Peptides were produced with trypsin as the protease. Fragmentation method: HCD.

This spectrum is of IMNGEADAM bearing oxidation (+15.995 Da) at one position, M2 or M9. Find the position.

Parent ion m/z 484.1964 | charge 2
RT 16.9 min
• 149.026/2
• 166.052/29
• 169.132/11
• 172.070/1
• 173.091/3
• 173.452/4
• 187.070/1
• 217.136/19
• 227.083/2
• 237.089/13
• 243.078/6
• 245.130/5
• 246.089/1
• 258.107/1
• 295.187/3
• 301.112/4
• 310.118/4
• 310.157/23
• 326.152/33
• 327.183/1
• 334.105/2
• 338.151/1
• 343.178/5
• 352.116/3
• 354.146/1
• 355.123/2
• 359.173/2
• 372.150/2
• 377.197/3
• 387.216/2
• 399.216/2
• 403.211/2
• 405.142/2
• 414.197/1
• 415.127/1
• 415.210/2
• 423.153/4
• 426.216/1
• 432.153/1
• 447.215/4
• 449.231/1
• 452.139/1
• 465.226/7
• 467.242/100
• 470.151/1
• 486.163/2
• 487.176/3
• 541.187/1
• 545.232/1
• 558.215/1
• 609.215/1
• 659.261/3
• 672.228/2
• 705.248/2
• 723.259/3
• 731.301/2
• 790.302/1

The position is M9, as in IMNGEADAM(ox). Checked against y1+ at 166.052, y2+ at 237.089 and b2+ at 245.130: M9 fits, no fit for M2.

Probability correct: 99%
Matched peaks: 166.052 is y1+ +M(ox) | 237.089 is y2+ +A | 352.116 is y3+ +D | 423.153 is y4+ +A | 609.215 is y6+ +GE | 723.259 is y7+ +N | 245.130 is b2+ +IM | 359.173 is b3+ +N | 545.232 is b5+ +GE | 731.301 is b7+ +AD | 173.091 is y2-CH4SO+ | 334.105 is y3-H2O+ | 405.142 is y4-H2O+ | 659.261 is y7-CH4SO+ | 705.248 is y7-H2O+ | 790.302 is y8-CH4SO+ | 217.136 is a2+ | 258.107 is int(GEA) | 301.112 is int(NGE) | 372.150 is int(NGEA) | 432.153 is int(MNGE)